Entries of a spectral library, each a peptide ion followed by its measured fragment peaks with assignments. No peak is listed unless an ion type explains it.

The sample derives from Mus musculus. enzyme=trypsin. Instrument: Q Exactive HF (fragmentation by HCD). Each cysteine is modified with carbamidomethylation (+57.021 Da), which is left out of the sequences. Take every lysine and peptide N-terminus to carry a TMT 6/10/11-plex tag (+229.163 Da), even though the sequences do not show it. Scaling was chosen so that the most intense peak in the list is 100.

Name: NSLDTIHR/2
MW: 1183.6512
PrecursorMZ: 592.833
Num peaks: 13
158.093 27 y1-NH3
175.119 100 y1
230.170 53 intact tag
295.152 13 y2-NH3
312.178 9 y2
344.213 10 b1
352.198 4 TIH internal
431.245 8 b2
526.310 28 y4
544.330 4 b3
659.357 39 b4
760.404 18 b5
873.489 4 b6
Conf.: 99%

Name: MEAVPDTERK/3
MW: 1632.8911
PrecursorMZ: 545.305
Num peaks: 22
185.092 6 PD-CO internal
213.087 10 PD internal
230.170 100 intact tag
266.692 7 y2++
333.215 10 a1
361.210 14 b1
376.275 26 y1
381.737 27 y4++
462.258 7 a2
487.776 8 y6++
490.253 47 b2
515.350 10 y2-NH3
533.295 11 a3
561.291 69 b3
632.364 11 a4
644.393 5 y3-NH3
660.359 29 b4
745.441 7 y4-NH3
762.468 7 y4
872.440 12 b6
957.521 8 y6-NH3
974.547 22 y6
Conf.: 99%

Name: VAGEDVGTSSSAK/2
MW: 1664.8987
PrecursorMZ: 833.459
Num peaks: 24
230.170 100 intact tag
301.243 25 a1
329.238 26 b1
372.281 2 a2
373.135 5 AGED internal
376.275 22 y1
400.275 11 b2
447.313 11 y2
457.296 6 b3
534.345 9 y3
558.345 6 a4
586.341 9 b4
621.377 7 y4
701.367 45 b5
708.409 10 y5
800.436 7 b6
809.458 2 y6
857.456 5 b7
866.480 15 y7
965.548 13 y8
1045.538 2 b9
1080.572 5 y9
1266.636 4 y11
1337.672 6 y12
Conf.: 99%

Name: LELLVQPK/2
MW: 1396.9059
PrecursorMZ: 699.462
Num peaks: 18
230.170 100 intact tag
243.134 7 EL internal
315.259 18 a1
343.254 23 b1
356.218 4 ELL internal
376.275 27 y1
444.302 9 a2
472.297 54 b2
473.329 71 y2
557.386 12 a3
583.378 7 y3-H2O
584.360 15 y3-NH3
585.382 40 b3
601.387 6 y3
769.538 2 a5
797.534 22 b5
813.542 2 y5
925.593 9 b6
Conf.: 99%

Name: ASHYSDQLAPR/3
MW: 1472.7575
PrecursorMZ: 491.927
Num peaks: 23
136.076 100 Y immonium
158.093 6 y1-NH3
175.119 19 y1
230.170 29 intact tag
244.093 7 DQ internal
255.145 25 y2-NH3
272.172 10 y2
273.212 7 a1
301.207 15 b1
331.125 6 SDQ internal
343.209 9 y3
350.195 8 y6++
360.244 6 a2
370.229 6 b2-H2O
388.239 36 b2
456.293 10 y4
497.303 15 a3
525.299 32 b3
567.325 7 y5-NH3
584.352 15 y5
699.379 3 y6
786.410 9 y7
949.471 2 y8
Conf.: 99%